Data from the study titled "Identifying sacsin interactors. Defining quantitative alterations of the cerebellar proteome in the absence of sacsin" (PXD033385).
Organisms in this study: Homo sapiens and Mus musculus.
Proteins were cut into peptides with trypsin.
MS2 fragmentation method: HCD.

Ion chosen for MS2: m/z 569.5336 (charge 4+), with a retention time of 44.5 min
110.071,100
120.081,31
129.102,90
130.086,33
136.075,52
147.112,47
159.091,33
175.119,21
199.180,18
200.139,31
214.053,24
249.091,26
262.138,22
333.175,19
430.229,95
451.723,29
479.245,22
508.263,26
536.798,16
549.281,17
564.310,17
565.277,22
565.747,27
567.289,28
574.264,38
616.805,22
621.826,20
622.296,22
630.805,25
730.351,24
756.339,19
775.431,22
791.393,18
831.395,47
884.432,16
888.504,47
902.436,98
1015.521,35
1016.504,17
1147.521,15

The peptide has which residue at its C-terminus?
Lysine (K).

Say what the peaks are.
110.071 [imm. H] | 902.436 [b7] | 430.229 [y4] | 129.102 [y1-H2O] | 136.075 [imm. Y] | 147.112 [y1] | 831.395 [y7] | 574.264 [b9²⁺] | 1015.521 [y9] | 130.086 [y1-NH3] | 159.091 [imm. W] | 451.723 [b7²⁺] | 567.289 [y5] | 565.747 [b9-NH3²⁺] | 508.263 [y9²⁺] | 630.805 [b10²⁺] | 730.351 [y6] | 565.277 [precursor-NH3⁴⁺] | 262.138 [y2] | 622.296 [b10-NH3²⁺] | 621.826 [y11²⁺] | 333.175 [y3] | 549.281 [y5-H2O] | 884.432 [b7-H2O] | 1147.521 [b9]

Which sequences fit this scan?
#1 KSQKWDEMNILATYHPADK (prob. 99%)

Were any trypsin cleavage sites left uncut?
2, located after K1 and K4.

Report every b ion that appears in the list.
b7, b9 and b10.

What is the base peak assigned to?
m/z: 110.071 | Ion: imm. H | Description: the immonium ion of histidine